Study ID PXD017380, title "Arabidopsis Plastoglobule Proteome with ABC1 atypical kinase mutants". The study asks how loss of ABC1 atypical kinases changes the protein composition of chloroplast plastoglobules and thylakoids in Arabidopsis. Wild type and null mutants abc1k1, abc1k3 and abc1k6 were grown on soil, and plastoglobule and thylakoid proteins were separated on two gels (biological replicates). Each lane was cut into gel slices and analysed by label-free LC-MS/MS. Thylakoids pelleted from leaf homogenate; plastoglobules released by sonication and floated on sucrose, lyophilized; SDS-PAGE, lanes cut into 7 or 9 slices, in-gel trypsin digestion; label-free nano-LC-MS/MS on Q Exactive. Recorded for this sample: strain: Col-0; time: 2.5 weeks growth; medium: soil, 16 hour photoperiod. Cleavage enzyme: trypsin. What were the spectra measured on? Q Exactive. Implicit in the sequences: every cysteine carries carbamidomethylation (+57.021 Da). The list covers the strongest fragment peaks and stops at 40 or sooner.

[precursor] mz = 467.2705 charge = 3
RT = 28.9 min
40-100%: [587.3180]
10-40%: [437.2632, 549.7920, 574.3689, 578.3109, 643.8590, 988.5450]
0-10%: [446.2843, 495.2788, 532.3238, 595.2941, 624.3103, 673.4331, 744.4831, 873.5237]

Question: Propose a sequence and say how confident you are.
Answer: IIGQDEAVKAISR - 0.99

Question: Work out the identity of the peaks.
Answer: 437.2632 is y8++; 574.3689 is y5+; 578.3109 is y11-H2O++; 587.3180 is y11++; 643.8590 is y12++; 673.4331 is y6+; 873.5237 is y8+; 988.5450 is y9+

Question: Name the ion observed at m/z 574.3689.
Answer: Peak at m/z 574.3689, assigned y5+: the last 5 residues (KAISR), charge 1+.